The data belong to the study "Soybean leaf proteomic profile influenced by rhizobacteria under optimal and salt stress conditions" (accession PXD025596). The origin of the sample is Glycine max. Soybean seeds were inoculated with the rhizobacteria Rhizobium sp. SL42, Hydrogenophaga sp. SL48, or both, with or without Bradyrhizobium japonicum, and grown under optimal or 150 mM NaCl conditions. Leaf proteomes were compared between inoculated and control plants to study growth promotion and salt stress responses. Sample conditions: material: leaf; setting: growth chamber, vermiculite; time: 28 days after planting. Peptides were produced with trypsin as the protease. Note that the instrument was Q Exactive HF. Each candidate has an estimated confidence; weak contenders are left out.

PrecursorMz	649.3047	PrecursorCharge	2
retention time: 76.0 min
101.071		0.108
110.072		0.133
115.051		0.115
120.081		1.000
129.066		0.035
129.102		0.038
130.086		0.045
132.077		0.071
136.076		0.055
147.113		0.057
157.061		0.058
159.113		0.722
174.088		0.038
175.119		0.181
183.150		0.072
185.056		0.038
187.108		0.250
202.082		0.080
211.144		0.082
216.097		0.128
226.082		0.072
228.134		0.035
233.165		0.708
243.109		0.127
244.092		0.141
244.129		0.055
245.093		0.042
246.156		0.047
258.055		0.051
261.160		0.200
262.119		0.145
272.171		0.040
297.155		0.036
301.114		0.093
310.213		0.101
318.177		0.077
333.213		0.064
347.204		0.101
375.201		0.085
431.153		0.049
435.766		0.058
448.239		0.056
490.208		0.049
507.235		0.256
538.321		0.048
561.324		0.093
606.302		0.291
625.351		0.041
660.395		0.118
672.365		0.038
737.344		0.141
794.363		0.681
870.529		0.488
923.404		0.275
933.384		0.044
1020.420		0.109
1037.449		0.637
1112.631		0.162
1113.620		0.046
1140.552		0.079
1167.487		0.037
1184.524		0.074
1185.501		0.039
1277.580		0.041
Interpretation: LFNEGMVC[Carbamidomethyl]TAR - confident, 99%
Modifications: carbamidomethylation on C8
Theoretical neutral mass: 1296.5955 Da
Precursor mass error: -0.5 ppm
Observed mass: 1296.595 Da
Order taken from the database: none
Interpreted peaks: 120.081 (imm(F)), 175.119 (y1), 216.097 (internal NE-28), 226.082 (internal NE-18), 233.165 (a2), 244.092 (internal NE), 246.156 (y2), 261.160 (b2), 262.119 (internal FN), 301.114 (internal NEG), 347.204 (y3), 375.201 (b3), 490.208 (y4-17), 507.235 (y4), 606.302 (y5), 737.344 (y6), 794.363 (y7), 923.404 (y8), 1020.420 (y9-17), 1037.449 (y9), 1167.487 (y10-17), 1184.524 (y10)
Apparently also in the isolation window: SVGGQPIVIDSVK, charge 2, m/z 649.87; its peaks: 147.113 (y1), 187.108 (b2), 244.129 (b3), 333.213 (y3), 448.239 (y4), 561.324 (y5), 660.395 (y6), 870.529 (y8), 1112.631 (y11)